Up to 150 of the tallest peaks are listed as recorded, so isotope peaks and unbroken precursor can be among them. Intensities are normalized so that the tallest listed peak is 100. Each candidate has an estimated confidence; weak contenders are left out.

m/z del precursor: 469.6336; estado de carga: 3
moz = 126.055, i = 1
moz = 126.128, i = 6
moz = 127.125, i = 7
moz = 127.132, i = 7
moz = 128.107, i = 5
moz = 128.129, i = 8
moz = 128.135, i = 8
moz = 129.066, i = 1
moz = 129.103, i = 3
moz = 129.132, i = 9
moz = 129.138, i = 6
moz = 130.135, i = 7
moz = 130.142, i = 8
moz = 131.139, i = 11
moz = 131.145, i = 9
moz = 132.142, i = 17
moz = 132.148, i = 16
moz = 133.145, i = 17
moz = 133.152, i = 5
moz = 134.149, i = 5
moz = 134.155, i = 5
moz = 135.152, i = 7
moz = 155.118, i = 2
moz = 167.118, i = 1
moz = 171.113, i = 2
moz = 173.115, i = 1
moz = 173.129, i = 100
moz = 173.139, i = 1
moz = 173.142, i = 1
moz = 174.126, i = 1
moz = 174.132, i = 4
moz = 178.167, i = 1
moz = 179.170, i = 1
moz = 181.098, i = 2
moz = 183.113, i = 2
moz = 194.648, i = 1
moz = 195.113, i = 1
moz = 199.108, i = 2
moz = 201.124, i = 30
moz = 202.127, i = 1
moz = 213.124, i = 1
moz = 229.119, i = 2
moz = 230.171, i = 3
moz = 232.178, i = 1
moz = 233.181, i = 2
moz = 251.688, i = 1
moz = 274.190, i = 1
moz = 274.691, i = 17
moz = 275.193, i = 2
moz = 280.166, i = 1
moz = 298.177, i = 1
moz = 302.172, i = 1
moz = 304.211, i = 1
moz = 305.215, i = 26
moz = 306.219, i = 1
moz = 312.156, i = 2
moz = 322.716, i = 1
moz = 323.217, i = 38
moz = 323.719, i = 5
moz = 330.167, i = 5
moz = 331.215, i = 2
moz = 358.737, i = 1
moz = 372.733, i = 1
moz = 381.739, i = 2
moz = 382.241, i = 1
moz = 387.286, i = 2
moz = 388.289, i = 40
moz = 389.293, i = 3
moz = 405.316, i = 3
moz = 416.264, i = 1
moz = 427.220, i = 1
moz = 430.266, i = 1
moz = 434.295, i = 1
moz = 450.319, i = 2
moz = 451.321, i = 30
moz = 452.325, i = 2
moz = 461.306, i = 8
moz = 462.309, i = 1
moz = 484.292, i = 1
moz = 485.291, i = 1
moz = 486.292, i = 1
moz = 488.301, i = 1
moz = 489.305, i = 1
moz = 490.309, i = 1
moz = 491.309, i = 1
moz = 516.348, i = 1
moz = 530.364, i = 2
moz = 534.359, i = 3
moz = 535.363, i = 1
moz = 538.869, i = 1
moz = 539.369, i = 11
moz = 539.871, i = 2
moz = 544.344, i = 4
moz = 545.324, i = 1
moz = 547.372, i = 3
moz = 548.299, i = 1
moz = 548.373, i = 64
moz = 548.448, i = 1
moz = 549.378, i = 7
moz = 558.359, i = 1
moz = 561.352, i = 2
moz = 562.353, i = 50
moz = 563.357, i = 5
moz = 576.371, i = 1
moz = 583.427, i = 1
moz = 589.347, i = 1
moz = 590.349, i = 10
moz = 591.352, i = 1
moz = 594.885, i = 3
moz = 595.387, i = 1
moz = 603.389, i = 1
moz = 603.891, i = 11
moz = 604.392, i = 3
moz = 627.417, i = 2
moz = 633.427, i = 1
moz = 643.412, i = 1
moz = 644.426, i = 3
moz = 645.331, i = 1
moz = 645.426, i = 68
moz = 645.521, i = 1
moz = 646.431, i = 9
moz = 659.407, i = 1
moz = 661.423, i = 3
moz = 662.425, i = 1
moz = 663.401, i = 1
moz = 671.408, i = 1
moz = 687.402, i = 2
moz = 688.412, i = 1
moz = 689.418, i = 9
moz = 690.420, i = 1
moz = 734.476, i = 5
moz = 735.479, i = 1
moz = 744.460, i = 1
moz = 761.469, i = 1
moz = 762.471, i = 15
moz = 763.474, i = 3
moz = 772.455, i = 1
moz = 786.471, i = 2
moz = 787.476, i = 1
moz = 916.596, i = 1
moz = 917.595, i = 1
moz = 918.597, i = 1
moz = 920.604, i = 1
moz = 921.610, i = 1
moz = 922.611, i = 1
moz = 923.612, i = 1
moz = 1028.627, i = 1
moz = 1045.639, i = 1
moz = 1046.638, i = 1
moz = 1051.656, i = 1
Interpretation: [+304.2071]-VGSLTPPK[+304.2071] (confidence 75%); alternatively [+304.2071]-ILNVDPK[+304.2071] (confidence 15%)
More than one sequence is compatible with the scan.
Assigned peaks under the best match: 126.128 tag reporter, 127.125 tag reporter, 127.132 tag reporter, 128.129 tag reporter, 128.135 tag reporter, 129.132 tag reporter, 129.138 tag reporter, 130.135 tag reporter, 130.142 tag reporter, 131.139 tag reporter, 131.145 tag reporter, 132.142 tag reporter, 132.148 tag reporter, 133.145 tag reporter, 133.152 tag reporter, 134.149 tag reporter, 134.155 tag reporter, 135.152 tag reporter, 167.118 PP-CO internal, 171.113 TP-CO internal, 173.129 SL-CO internal, 181.098 TP-H2O internal, 183.113 SL-H2O internal, 195.113 PP internal, 199.108 TP internal, 201.124 SL internal, 202.127 SL internal M+1, 274.691 y2²⁺, 275.193 y2²⁺ M+1, 302.172 SLT internal, 305.215 cleaved tag, 306.219 cleaved tag M+1, 323.217 y3²⁺, 323.719 y3²⁺ M+1, 434.295 y1-NH3, 451.321 y1, 452.325 y1 M+1, 461.306 b2, 462.309 b2 M+1, 530.364 y2-H2O, 548.373 y2, 549.378 y2 M+1, 627.417 y3-H2O, 633.427 a4, 643.412 b4-H2O, 645.426 y3, 646.431 y3 M+1, 661.423 b4, 662.425 b4 M+1, 734.476 a5, 735.479 a5 M+1, 744.460 b5-H2O, 762.471 b5, 763.474 b5 M+1

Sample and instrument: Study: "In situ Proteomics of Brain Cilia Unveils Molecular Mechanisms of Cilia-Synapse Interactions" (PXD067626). Organism(s): Mus musculus. The sample: extract: streptavidin-enriched biotinylated proteins; fraction: fraction 7. Protease used: trypsin. Tandem mass spectra were obtained by HCD.